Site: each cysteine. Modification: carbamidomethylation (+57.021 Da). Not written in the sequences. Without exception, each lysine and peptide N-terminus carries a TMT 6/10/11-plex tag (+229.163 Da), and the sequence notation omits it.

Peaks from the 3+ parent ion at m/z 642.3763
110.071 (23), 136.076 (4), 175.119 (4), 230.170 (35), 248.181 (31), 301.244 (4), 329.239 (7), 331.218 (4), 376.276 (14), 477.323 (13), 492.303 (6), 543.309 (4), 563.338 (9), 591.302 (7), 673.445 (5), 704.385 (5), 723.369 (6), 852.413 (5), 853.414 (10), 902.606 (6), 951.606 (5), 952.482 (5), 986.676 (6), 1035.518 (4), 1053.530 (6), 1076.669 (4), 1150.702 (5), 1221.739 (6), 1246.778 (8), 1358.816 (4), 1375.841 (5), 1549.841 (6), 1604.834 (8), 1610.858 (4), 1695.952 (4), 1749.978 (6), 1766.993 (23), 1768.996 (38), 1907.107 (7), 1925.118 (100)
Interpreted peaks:
376.276 y1 +K
951.606 y4 +SMK
1150.702 y6 +AQ
1221.739 y7 +A
331.218 b1 +T
591.302 b3 +ME
704.385 b4 +L
1549.841 b10
1925.118 prec
230.170 cleaved tag
First choice: TMELAAQSMKK, 90%
PTMs: only the fixed ones | Molecular formula: C75[13C]12H152N17[15N]3O23S2 | Calculated mass: 1924.1094 Da | Precursor error: -1.2 ppm | Matched intensity: 41% | Protein: Charged multivesicular body protein 4a (CHMP4A, Q9BY43) | Organism: Homo sapiens | Measured neutral mass: 1924.107 Da | Stretches of unproven order: M2-E3, A6-Q7, S8-K10

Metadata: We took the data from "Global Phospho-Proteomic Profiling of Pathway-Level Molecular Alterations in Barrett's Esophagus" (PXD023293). Sampled organism(s): Homo sapiens. Experimental condition: material: esophageal biopsy; multiplexed: Barrett's esophagus, paired adjacent normal and non-Barrett's control biopsies. Enzyme: trypsin. Which instrument? Q Exactive HF-X. Fragment m/z values are singly charged equivalents where a charge could be assigned, and as recorded otherwise.